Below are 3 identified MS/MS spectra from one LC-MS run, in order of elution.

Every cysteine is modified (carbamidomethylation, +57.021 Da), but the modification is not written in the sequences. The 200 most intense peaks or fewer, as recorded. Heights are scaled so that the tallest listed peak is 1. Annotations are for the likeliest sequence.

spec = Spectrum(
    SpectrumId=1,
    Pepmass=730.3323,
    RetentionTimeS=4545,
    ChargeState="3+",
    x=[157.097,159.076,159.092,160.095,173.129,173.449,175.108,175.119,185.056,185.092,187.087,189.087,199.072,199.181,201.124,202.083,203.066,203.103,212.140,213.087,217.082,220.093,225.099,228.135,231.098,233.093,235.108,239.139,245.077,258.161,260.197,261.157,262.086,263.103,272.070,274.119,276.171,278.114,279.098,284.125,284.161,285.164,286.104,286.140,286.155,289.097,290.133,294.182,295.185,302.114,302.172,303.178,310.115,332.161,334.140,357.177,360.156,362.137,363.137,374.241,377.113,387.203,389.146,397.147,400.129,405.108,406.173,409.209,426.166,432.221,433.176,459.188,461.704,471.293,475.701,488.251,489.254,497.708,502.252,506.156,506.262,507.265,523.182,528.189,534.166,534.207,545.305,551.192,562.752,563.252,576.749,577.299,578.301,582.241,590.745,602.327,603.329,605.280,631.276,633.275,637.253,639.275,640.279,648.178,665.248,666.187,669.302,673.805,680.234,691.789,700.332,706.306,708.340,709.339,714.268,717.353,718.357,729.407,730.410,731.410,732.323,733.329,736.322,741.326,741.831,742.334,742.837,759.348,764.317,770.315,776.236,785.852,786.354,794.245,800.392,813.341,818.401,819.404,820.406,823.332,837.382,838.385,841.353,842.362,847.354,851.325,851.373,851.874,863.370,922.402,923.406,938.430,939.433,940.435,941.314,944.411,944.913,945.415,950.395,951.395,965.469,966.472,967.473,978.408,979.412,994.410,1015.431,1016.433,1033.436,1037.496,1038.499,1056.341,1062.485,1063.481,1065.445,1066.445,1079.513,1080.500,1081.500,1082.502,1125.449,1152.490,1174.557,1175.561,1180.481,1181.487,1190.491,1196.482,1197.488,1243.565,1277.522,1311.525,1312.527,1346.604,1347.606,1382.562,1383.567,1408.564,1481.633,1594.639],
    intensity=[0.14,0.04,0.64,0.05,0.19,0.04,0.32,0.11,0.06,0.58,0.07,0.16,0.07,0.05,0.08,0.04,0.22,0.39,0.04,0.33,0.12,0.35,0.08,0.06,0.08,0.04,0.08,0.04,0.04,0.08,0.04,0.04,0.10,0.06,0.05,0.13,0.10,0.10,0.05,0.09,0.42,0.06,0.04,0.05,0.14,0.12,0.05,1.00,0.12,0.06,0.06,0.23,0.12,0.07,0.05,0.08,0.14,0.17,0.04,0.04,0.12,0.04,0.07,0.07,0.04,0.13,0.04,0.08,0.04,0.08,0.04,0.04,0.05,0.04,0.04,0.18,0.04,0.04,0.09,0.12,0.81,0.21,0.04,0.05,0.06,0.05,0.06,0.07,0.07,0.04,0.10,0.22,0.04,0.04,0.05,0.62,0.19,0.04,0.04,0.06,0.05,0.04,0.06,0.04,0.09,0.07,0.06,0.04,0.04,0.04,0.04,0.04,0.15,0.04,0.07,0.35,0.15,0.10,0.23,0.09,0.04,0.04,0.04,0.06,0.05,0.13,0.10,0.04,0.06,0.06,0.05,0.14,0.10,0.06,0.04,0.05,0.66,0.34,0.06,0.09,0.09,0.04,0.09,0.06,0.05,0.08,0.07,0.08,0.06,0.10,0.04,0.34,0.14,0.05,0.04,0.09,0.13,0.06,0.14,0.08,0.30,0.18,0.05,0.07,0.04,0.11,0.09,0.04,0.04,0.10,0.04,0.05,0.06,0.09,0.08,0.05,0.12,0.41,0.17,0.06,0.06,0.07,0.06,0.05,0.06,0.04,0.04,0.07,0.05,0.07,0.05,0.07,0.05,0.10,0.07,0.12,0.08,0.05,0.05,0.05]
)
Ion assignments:
* 294.182 = y2 +FK
* 409.209 = y3 +D
* 506.262 = y4 +P
* 577.299 = y5 +A
* 708.340 = y6 +M
* 837.382 = y7 +E
* 938.430 = y8 +T
* 1037.496 = y9 +V
* 1174.557 = y10 +H
* 1346.604 = y12 +GD
* 673.805 = y12++
* 742.334 = y13++ +H
* 785.852 = y14++ +S
* 851.373 = y15++ +M
* 944.411 = y16++ +W
* 203.103 = b2 +TT
* 302.172 = b3 +V
* 488.251 = b4 +W
* 1015.431 = b9
* 1152.490 = b10 +H
* 576.749 = b10++
* 741.326 = b13++ +VTE
* 276.171 = y2-H2O
* 185.092 = b2-H2O
* 284.161 = b3-H2O
* 732.323 = b13-H2O++
* 175.108 = a2
* 284.125 = internal-APD
* 310.115 = internal-HGD
* 360.156 = internal-PDF
* 362.137 = internal-TEM
* 387.203 = internal-TVW
* 397.147 = internal-SHGD
* 433.176 = internal-TEMA
* 159.092 = imm. W
* 160.095 = imm. W isotope
* 285.164 = b3-H2O isotope
* 295.185 = y2 isotope
* 363.137 = internal-TEM isotope
* 489.254 = b4 isotope
* 507.265 = y4 isotope
* 578.301 = y5 isotope
* 709.339 = y6 isotope
* 741.831 = b13++ isotope
* 742.837 = y13++ isotope
* 786.354 = y14++ isotope
* 838.385 = y7 isotope
* 851.874 = y15++ isotope
* 939.433 = y8 isotope
* 940.435 = y8 2nd isotope
* 944.913 = y16++ isotope
* 945.415 = y16++ 2nd isotope
* 1016.433 = b9 isotope
* 1038.499 = y9 isotope
* 1175.561 = y10 isotope
* 1347.606 = y12 isotope
Peptide call: TTVWMSHGDHVTEMAPDFK - secure, 99%
Likely co-fragmented peptide: DTYNFTDGLEQR (2+), giving y1 175.119, b2 217.082, y2 303.178, y3 432.221, y4 545.305, y5 602.327, y6 717.353, y7 818.401, y8 965.469, y9 1079.513

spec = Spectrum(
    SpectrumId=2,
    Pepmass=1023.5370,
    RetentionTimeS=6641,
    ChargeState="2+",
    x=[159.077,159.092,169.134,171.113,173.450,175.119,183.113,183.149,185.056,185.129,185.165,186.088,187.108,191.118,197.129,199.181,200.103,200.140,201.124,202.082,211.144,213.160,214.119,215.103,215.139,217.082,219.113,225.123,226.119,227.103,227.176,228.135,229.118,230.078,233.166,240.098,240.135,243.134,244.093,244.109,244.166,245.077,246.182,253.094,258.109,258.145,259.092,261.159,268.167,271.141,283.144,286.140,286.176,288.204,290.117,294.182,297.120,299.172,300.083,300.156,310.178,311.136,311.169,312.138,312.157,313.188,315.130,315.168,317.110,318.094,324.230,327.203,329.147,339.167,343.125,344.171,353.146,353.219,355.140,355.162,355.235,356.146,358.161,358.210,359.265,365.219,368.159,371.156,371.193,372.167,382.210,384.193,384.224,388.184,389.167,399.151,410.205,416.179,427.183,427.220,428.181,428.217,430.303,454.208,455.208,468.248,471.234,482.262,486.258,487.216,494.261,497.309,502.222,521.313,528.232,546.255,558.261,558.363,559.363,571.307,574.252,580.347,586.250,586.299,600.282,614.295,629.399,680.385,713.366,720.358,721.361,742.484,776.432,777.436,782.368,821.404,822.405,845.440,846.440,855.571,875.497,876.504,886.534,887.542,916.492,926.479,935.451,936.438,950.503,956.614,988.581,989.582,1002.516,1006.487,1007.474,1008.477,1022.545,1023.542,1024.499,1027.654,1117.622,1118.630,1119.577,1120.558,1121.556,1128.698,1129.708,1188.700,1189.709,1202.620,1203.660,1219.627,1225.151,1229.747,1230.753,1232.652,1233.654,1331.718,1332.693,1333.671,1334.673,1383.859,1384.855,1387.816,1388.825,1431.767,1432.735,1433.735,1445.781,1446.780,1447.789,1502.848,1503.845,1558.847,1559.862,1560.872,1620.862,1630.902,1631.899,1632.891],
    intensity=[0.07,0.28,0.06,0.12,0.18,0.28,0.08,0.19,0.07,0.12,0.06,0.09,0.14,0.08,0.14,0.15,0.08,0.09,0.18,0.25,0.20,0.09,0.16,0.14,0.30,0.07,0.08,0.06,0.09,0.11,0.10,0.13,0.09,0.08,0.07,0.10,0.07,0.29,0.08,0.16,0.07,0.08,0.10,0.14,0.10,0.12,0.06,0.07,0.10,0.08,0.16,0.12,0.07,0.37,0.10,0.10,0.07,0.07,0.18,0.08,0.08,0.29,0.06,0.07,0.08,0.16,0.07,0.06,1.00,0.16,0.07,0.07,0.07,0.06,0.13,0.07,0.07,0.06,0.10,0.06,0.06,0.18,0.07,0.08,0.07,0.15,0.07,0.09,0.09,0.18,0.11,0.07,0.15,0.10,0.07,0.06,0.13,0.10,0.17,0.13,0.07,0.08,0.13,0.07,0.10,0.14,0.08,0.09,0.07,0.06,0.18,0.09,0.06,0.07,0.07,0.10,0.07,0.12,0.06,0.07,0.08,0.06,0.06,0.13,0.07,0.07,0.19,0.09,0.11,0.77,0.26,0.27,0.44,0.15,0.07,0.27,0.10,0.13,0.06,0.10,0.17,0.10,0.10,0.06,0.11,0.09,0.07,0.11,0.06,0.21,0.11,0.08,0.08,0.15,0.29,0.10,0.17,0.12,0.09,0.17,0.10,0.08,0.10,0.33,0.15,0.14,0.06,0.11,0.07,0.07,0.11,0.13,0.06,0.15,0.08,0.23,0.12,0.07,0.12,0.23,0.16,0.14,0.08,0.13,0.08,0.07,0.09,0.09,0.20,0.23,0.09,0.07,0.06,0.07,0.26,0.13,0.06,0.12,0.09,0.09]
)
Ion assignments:
* 246.182 = y2 +VK
* 359.265 = y3 +I
* 430.303 = y4 +A
* 558.363 = y5 +Q
* 629.399 = y6 +A
* 742.484 = y7 +L
* 855.571 = y8 +I
* 956.614 = y9 +T
* 1027.654 = y10 +A
* 1128.698 = y11 +T
* 1229.747 = y12 +T
* 1387.816 = y14 +GT
* 1502.848 = y15 +D
* 1559.862 = y16 +G
* 1630.902 = y17 +A
* 202.082 = b2 +SN
* 317.110 = b3 +D
* 416.179 = b4 +V
* 487.216 = b5 +A
* 185.056 = b2-NH3
* 300.083 = b3-NH3
* 399.151 = b4-NH3
* 388.184 = a4
* 1023.542 = precursor++
* 228.135 = internal-VAG
* 230.078 = internal-GDG
* 244.093 = internal-AGD
* 268.167 = internal-ATI-H2O
* 271.141 = internal-AQA
* 286.140 = internal-DVA
* 286.176 = internal-ATI
* 313.188 = internal-LAQ
* 329.147 = internal-NDV
* 384.224 = internal-LAQA
* 559.363 = y5 isotope
* 1129.708 = y11 isotope
* 1230.753 = y12 isotope
* 1388.825 = y14 isotope
* 1503.845 = y15 isotope
* 1560.872 = y16 isotope
* 1631.899 = y17 isotope
* 1632.891 = y17 2nd isotope
Peptide call: SNDVAGDGTTTATILAQAIVK - secure, 99%

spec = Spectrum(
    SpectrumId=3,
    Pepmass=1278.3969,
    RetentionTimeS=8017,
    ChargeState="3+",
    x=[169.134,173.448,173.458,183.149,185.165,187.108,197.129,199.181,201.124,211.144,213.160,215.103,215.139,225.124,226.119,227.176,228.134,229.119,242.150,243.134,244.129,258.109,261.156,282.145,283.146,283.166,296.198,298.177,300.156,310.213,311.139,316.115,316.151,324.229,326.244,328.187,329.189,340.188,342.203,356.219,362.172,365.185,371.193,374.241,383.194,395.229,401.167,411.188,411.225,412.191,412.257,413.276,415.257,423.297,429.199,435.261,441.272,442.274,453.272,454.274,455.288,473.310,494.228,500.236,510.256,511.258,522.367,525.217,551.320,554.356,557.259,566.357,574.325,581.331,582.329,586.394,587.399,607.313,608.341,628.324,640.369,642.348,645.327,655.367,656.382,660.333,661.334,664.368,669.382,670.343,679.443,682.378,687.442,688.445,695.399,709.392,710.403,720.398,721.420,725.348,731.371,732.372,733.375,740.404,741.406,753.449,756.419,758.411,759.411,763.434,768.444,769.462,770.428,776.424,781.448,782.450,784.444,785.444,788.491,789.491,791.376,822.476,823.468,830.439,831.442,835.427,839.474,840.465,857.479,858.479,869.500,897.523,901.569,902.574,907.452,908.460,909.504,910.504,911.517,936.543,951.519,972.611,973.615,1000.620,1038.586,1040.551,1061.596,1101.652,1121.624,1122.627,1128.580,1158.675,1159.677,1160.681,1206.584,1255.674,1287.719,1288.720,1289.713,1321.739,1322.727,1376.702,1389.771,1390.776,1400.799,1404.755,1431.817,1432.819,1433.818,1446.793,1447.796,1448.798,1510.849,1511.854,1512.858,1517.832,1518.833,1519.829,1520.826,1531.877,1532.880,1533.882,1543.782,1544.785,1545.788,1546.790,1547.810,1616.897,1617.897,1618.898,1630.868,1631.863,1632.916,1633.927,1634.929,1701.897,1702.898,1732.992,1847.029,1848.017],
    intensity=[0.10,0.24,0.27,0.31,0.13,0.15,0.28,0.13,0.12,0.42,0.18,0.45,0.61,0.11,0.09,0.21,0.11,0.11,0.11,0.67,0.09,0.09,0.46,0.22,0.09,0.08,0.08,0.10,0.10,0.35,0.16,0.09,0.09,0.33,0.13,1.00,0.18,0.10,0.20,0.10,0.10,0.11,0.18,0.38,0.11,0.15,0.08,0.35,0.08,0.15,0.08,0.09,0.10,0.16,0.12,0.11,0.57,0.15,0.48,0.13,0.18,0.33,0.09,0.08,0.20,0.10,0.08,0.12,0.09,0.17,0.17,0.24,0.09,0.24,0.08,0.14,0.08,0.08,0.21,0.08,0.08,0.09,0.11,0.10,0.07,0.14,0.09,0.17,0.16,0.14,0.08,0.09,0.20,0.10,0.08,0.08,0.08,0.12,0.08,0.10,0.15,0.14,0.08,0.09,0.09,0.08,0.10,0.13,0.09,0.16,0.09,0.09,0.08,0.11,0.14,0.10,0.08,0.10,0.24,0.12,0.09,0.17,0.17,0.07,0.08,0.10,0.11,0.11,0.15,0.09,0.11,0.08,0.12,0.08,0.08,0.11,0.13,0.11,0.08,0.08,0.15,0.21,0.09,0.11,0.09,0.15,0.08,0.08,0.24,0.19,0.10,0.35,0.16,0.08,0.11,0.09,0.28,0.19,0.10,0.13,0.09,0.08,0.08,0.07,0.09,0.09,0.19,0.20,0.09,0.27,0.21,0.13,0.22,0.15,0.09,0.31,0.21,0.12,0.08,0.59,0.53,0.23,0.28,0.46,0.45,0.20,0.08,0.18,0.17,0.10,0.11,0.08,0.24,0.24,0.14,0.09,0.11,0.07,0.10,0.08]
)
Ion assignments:
* 261.156 = y2 +NK
* 374.241 = y3 +I
* 473.310 = y4 +V
* 586.394 = y5 +L
* 687.442 = y6 +T
* 788.491 = y7 +T
* 901.569 = y8 +L
* 972.611 = y9 +A
* 1101.652 = y10 +E
* 1158.675 = y11 +G
* 1287.719 = y12 +E
* 1400.799 = y13 +I
* 1630.868 = y15 +DD
* 1701.897 = y16 +A
* 243.134 = b2 +EL
* 356.219 = b3 +L
* 453.272 = b4 +P
* 566.357 = b5 +L
* 679.443 = b6 +L
* 244.129 = y2-NH3
* 1389.771 = y26-H2O++
* 225.124 = b2-H2O
* 435.261 = b4-H2O
* 215.139 = a2
* 258.109 = internal-GEA
* 282.145 = internal-IEG-H2O
* 300.156 = internal-IEG
* 310.213 = internal-PVL
* 316.115 = internal-EGE
* 324.229 = internal-LLP
* 326.244 = internal-VLI
* 371.193 = internal-GEAL
* 401.167 = internal-VADD
* 412.257 = internal-SKPV
* 415.257 = internal-TTLV
* 423.297 = internal-PVLI
* 429.199 = internal-IEGE
* 522.367 = internal-PVLIV
* 283.146 = internal-IEG-H2O isotope
* 454.274 = b4 isotope
* 587.399 = y5 isotope
* 688.445 = y6 isotope
* 789.491 = y7 isotope
* 902.574 = y8 isotope
* 973.615 = y9 isotope
* 1159.677 = y11 isotope
* 1160.681 = y11 2nd isotope
* 1288.720 = y12 isotope
* 1289.713 = y12 2nd isotope
* 1631.863 = y15 isotope
* 1702.898 = y16 isotope
Peptide call: ELLPLLEKTVQMSKPVLIVADDIEGEALTTLVINK - probable, 90%

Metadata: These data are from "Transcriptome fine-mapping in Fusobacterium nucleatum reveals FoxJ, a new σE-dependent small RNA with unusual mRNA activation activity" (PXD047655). Sampled organism(s): Fusobacterium nucleatum subsp. nucleatum ATCC 23726. Gel band excision with in-gel trypsin digestion, or reduction/alkylation, acetone precipitation, Lys-C/trypsin digestion of total protein; nanoLC-MS/MS on Orbitrap Fusion ETD with EASY-nLC 1000; MaxQuant label-free quantification. Conditions of this sample: strain: ATCC 23726; material: cells; genome: NZ_CP028109.1. Proteolytic enzyme: trypsin. These are HCD spectra acquired on Orbitrap Fusion.